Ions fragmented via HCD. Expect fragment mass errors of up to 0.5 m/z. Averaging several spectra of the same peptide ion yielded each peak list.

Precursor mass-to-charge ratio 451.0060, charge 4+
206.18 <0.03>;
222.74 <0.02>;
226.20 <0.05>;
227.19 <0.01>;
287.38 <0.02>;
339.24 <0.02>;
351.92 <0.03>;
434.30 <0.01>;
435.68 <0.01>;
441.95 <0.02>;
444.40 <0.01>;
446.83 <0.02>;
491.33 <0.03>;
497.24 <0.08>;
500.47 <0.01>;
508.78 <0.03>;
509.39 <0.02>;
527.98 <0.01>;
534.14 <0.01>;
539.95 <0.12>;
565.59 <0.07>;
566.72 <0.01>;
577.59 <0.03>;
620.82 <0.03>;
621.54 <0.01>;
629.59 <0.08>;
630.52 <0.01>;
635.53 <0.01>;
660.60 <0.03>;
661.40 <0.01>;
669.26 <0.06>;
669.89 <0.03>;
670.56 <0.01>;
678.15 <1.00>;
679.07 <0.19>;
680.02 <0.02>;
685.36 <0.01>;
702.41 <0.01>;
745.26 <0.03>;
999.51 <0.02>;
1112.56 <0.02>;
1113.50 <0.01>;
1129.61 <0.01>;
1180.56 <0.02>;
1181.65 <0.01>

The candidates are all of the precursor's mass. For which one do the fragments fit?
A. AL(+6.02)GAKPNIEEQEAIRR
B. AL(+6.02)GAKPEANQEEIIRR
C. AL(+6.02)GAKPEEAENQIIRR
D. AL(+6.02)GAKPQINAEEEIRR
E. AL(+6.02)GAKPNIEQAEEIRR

D, AL(+6.02)GAKPQINAEEEIRR. b and y ions matched: 7 for A, 7 for B, 10 for C, 14 for D and 10 for E.

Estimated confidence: firm
Peak assignments: y5^2+ = 351.92, y8^2+ = 508.78, y9^2+ = 565.59, y10^2+ = 629.59, y11^2+ = 678.15, y15^3+ = 577.59